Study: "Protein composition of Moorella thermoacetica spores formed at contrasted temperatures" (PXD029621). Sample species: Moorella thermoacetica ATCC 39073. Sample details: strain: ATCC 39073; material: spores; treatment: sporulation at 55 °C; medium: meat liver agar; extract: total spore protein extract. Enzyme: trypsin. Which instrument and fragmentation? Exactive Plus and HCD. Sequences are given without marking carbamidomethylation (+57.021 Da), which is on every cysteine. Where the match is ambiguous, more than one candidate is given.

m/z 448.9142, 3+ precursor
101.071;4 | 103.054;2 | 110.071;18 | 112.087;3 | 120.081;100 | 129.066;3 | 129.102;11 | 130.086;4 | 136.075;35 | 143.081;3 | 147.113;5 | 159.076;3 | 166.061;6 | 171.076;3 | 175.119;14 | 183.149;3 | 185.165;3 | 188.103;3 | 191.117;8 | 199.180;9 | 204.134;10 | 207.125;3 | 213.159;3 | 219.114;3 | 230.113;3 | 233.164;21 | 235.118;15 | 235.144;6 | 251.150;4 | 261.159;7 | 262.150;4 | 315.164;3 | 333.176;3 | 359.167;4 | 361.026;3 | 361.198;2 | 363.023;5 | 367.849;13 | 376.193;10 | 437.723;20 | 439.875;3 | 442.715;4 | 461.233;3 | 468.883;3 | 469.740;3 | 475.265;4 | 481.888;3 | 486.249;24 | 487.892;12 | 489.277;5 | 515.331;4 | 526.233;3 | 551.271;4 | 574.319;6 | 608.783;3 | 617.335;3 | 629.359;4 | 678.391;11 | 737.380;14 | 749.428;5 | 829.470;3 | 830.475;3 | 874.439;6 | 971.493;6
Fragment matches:
147.113: y(1)
204.134: y(2)
333.176: y(3)
461.233: y(4)
574.319: y(5)
737.380: y(6)
874.439: y(7)
437.723: y(7)++
971.493: y(8)
486.249: y(8)++
261.159: b(2)
129.102: y(1)-H2O
130.086: y(1)-NH3
315.164: y(3)-H2O
233.164: a(2)
207.125: int(PH-CO)
235.118: int(PH)
101.071: Imm-Q
110.071: Imm-H
120.081: Imm-F
136.075: Imm-Y
Peptide matches:
1. FLIPHYLQEGK	99%
Formula: C65H97N15O16
Precursor mass error: -2.2 ppm
Explained intensity: 61%
Protein match: Nucleotide-binding protein Moth_0258 (Moth_0258, Q2RLU6)
Organism: Moorella thermoacetica
Stretches of unproven order: F1-L2